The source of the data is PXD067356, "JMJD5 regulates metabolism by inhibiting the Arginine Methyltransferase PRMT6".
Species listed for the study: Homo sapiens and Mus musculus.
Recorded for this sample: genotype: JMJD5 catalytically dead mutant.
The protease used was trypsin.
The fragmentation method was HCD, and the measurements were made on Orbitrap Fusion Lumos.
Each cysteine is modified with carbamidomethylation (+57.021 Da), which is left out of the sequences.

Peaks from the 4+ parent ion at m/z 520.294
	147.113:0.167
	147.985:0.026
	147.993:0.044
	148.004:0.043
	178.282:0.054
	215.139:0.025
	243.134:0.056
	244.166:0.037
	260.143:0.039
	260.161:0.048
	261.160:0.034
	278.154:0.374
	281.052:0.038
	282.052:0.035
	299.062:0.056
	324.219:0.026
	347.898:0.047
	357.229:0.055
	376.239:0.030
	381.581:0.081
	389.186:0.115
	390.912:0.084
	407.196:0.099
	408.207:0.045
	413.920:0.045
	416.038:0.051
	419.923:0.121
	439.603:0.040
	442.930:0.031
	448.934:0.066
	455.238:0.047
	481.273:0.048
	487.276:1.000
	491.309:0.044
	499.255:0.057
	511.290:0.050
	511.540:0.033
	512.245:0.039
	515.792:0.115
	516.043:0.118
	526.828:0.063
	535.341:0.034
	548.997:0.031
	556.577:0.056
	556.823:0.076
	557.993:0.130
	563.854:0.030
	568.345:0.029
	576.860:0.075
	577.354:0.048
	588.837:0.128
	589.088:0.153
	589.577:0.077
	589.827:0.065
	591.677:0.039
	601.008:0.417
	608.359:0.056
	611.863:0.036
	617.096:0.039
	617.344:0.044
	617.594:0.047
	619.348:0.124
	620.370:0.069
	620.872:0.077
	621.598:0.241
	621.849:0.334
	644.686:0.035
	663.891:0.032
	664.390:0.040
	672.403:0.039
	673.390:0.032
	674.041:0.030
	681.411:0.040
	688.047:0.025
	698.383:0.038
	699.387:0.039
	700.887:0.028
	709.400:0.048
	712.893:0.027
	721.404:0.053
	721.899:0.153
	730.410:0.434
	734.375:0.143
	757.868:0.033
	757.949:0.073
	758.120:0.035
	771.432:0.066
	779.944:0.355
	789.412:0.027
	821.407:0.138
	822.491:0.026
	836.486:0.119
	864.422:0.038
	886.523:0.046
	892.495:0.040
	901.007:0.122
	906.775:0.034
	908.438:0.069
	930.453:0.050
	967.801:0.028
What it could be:
  RVLRRLGFATSSDVIEMK (99%)
Mods: none; Formula: C90H156N28O26S; Theoretical neutral mass: 2077.1466 Da; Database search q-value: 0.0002; Precursor neutral mass: 2077.147 Da
Explained peaks: y1 = 147.113, int. IE-CO = 215.139, int. IE = 243.134, y2-H2O = 260.143, y2 = 278.154, b9+++ = 357.229, y3-H2O = 389.186, b10+++ = 390.912, y3 = 407.196, b11+++ = 419.923, b12+++ = 448.934, b13+++ = 487.276, b8-NH3++ = 491.309, p-H2O++++ = 515.792, p-NH3++++ = 516.043, b9-NH3++ = 526.828, b9++ = 535.341, b15+++ = 557.993, b10-H2O++ = 576.860, b10-NH3++ = 577.354, b16+++ = 601.008, y5 = 619.348, b11-H2O++ = 620.370, b11-NH3++ = 620.872, b17+++ = 644.686, b12-H2O++ = 663.891, b12-H2O++ isotope = 664.390, b13-H2O++ = 721.404, b13-NH3++ = 721.899, b13++ = 730.410, y6 = 734.375, b14-NH3++ = 771.432, b14++ = 779.944, y7 = 821.407, b15++ = 836.486, b16-NH3++ = 892.495, b16++ = 901.007, y8 = 908.438